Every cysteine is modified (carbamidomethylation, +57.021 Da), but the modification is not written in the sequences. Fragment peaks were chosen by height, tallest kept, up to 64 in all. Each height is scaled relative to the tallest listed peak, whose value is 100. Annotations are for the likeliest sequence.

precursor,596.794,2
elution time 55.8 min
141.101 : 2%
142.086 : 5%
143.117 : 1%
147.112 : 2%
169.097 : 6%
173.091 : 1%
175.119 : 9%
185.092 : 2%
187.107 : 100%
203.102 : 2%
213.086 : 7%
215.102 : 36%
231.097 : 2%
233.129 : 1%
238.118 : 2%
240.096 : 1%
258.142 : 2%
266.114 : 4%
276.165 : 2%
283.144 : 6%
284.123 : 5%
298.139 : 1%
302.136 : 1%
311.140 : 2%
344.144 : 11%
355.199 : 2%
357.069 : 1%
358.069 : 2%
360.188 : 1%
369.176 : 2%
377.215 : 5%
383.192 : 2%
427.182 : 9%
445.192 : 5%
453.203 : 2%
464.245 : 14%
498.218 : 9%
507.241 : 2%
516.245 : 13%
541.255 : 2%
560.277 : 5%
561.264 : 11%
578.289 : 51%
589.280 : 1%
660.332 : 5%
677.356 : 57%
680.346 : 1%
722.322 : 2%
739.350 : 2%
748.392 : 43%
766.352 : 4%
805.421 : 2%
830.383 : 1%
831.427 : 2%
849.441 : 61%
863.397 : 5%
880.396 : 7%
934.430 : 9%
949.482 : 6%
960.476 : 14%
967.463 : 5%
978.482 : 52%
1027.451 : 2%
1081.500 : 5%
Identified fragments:
175.119 y1 +R
276.165 y2 +T
377.215 y3 +T
464.245 y4 +S
578.289 y5 +N
677.356 y6 +V
748.392 y7 +A
849.441 y8 +T
978.482 y9 +E
215.102 b2 +DV
344.144 b3 +E
445.192 b4 +T
360.188 y3-NH3
560.277 y5-H2O
561.264 y5-NH3
660.332 y6-NH3
831.427 y8-H2O
960.476 y9-H2O
427.182 b4-H2O
498.218 b5-H2O
187.107 a2
173.091 internal TA
185.092 internal TT-H2O
203.102 internal TT
213.086 internal ET-H2O
231.097 internal ET
284.123 internal ETA-H2O
302.136 internal ETA
Rank 1: DVETAVNSTTR 0.99
Molecular formula: C47H81N15O21
Monoisotopic mass: 1191.5731 Da
Bonds covered: 9 of 10
Measured neutral mass: 1191.573 Da
Order taken from the database: D1-V2

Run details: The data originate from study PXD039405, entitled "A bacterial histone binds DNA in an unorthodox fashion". The sample: organism: Bdellovibrio bacteriovorus; material: cells; extract: whole cell extract; method: Q Exactive, HCD, 120 min gradient. Cleaved with trypsin. Fragmentation = HCD.